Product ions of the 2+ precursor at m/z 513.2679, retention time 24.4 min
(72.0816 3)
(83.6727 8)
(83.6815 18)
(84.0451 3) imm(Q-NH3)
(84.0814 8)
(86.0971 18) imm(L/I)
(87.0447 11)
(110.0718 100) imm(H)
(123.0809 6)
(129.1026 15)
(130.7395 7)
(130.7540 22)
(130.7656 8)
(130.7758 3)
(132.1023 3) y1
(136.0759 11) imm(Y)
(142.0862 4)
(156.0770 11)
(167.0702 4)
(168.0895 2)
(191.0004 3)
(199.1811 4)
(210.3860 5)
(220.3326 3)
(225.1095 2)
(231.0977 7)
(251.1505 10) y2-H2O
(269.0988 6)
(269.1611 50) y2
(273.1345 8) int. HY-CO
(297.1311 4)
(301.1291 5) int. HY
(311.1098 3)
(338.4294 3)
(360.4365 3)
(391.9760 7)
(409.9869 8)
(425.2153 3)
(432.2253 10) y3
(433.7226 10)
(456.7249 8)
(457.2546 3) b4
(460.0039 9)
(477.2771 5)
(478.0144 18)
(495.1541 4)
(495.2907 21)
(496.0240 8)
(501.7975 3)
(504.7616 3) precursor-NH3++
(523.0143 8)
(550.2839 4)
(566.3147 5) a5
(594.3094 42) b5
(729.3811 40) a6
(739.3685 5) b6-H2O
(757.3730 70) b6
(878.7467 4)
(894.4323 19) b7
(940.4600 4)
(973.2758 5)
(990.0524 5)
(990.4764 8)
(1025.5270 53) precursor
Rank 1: QRATHYHL
Confidence in the match: 95%
Modifications: none | Share of listed intensity explained: 59% | Bonds covered: 4 of 7 | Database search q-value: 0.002 | Organism: Homo sapiens | Precursor neutral mass: 1024.521 Da | Residues whose order the peaks leave open: Q1-T4

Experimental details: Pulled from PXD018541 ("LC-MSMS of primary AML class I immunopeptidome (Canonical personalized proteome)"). This one is from Homo sapiens. The sample: material: leukemic blasts; clinical group: acute myeloid leukemia; extract: MHC class I peptides. Was there a digestion step? No, the peptides were measured without protease treatment. Note that the instrument was Q Exactive HF.